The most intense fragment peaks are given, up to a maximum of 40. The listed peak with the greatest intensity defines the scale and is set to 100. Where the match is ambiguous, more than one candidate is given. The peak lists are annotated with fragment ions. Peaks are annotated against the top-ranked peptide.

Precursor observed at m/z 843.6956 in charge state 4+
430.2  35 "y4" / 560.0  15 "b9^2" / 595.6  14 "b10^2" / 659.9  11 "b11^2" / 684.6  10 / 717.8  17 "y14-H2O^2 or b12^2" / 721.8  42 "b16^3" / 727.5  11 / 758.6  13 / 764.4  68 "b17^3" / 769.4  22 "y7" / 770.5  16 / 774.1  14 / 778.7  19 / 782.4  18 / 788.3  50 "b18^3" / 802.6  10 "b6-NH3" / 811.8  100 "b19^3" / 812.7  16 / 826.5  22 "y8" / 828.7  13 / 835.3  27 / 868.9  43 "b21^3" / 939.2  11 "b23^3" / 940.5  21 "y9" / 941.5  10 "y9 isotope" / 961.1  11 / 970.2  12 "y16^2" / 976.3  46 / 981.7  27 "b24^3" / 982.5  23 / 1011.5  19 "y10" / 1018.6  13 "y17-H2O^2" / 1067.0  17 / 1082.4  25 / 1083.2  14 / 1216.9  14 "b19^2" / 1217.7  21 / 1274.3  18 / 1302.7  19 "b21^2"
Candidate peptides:
1. (tmt)-PRPAPAIGEAEDK(tmt)ENQQAANGPNQPSAR [0.90]
Modified residues: a TMT 6/10/11-plex tag on the N-terminus and a TMT 6/10/11-plex tag on K13
Molecular formula: C136[13C]8H233N43[15N]2O48
Calculated monoisotopic mass: 3370.7384 Da
Explained intensity: 64%
Cleavages seen: 12 of 27
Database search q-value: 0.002
Observed mass: 3370.753 Da
Residues whose order the peaks leave open: P1-E9, K13-Q16, P22-N23, P25-R28

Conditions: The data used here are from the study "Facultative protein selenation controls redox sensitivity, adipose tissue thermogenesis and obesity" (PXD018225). Organism of origin: Mus musculus. Enzymatic digestion was performed using trypsin. Mass spectrometer: LTQ Orbitrap Velos. Fragmentation method: CID. MS2 resolution: low (0.5 m/z tolerance).